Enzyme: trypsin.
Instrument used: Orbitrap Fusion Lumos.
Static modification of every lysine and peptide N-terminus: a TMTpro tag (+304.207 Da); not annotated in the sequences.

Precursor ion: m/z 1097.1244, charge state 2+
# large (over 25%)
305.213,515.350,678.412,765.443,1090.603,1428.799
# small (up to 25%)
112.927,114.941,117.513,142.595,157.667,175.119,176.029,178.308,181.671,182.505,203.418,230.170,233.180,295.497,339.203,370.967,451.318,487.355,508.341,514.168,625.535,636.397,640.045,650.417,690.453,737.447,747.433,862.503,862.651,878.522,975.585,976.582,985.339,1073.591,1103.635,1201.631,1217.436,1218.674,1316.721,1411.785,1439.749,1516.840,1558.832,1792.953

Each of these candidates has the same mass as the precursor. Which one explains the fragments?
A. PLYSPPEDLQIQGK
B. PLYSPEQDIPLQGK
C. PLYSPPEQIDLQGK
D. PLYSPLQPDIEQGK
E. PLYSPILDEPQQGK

D, which is PLYSPLQPDIEQGK.

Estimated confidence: near certain, 99%
Explained peaks: {"y1": 451.318, "y2": 508.341, "y3": 636.397, "y5": 878.522, "y7": 1090.603, "y8": 1218.674, "b2": 515.350, "b3": 678.412, "b4": 765.443, "b5": 862.503, "b6": 975.585, "b7": 1103.635, "b10": 1428.799, "y8-NH3": 1201.631, "b4-H2O": 747.433, "b10-NH3": 1411.785, "a2": 487.355, "a3": 650.417, "a4": 737.447, "int. PLQ": 339.203, "intact tag": 305.213}